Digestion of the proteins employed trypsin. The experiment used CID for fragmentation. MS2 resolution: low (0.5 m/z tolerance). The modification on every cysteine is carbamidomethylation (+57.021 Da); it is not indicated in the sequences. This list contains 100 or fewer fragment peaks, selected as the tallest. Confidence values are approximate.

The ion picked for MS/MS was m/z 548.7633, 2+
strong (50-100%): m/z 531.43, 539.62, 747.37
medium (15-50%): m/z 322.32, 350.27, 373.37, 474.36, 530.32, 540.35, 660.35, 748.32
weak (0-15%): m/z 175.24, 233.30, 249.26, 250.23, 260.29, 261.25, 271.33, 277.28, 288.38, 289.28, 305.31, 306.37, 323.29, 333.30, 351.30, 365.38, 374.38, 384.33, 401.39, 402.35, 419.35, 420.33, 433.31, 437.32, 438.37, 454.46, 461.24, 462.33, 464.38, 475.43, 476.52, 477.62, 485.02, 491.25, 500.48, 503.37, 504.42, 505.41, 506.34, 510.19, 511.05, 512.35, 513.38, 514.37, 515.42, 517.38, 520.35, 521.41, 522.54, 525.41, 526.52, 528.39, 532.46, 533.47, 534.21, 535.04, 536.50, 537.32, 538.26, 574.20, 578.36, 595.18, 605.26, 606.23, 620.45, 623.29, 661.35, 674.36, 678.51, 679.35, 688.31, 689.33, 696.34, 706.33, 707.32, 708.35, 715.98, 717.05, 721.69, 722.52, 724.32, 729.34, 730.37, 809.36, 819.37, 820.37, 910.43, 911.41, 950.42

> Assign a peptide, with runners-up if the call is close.
WYSWTPTR
Est. probability: 99%

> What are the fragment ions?
175.24 -> y1, 322.32 -> a2, 350.27 -> b2, 351.30 -> b2 13C, 373.37 -> y3, 419.35 -> b3-18, 437.32 -> b3, 438.37 -> b3 13C, 474.36 -> y4, 475.43 -> y4 13C, 539.62 -> p-18^2+, 623.29 -> b4, 660.35 -> y5, 661.35 -> y5 13C, 724.32 -> b5, 747.37 -> y6, 748.32 -> y6 13C

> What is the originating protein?
Alpha-2-macroglobulin domain-containing protein (CHLRE_16g677205v5, A0A2K3CVV5), residues 1792 to 1799; number of other genes with the same peptide: 1.

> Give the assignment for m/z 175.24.
m/z 175.24 is labelled y1, which refers to the last residue (R), charge 1+.

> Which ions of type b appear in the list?
b2, b3, b4 and b5.

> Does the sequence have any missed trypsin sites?
Count: 0.